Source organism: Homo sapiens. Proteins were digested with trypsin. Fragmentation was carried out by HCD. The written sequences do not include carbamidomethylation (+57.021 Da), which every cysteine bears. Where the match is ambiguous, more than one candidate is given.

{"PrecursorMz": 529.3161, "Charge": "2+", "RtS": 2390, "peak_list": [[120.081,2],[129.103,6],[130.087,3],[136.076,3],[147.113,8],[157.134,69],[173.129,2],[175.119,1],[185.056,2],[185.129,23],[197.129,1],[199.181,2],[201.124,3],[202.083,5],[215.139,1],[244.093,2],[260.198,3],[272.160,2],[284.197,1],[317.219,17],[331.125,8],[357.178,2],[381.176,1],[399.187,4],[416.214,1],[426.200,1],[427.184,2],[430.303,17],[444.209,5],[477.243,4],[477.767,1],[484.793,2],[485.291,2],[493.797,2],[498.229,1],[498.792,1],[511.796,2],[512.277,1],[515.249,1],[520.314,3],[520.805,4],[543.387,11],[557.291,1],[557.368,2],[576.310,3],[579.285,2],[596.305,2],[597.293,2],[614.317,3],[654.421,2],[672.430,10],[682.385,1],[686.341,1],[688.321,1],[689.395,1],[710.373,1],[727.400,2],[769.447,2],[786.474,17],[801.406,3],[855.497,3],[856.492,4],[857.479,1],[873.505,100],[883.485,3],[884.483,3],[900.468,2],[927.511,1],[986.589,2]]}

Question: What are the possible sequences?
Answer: ALSNEILGLK, 99%

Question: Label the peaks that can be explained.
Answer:
m/z 129.103: y1-H2O
m/z 130.087: y1-NH3
m/z 147.113: y1
m/z 157.134: a2
m/z 173.129: int. LS-CO
m/z 185.129: b2
m/z 201.124: int. LS
m/z 202.083: int. SN
m/z 244.093: int. NE
m/z 260.198: y2
m/z 272.160: b3
m/z 284.197: int. ILG
m/z 317.219: y3
m/z 331.125: int. SNE
m/z 357.178: int. NEI
m/z 430.303: y4
m/z 444.209: int. LSNE
m/z 484.793: y9-H2O++
m/z 485.291: y9-H2O++ 13C
m/z 493.797: y9++
m/z 515.249: b5
m/z 520.314: parent-H2O++
m/z 520.805: parent-NH3++
m/z 543.387: y5
m/z 654.421: y6-H2O
m/z 672.430: y6
m/z 769.447: y7-NH3
m/z 786.474: y7
m/z 855.497: y8-H2O
m/z 873.505: y8
m/z 986.589: y9

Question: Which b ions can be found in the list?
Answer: b2, b3 and b5.

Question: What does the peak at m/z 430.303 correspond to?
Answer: m/z 430.303, ion y4, the last 4 residues (LGLK), charge 1+.

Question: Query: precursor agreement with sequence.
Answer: By calculation the m/z is 529.3162, which means an error of -0.2 ppm.

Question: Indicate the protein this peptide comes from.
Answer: Protein Wnt-10b (WNT10B, O00744), residues 26 to 35.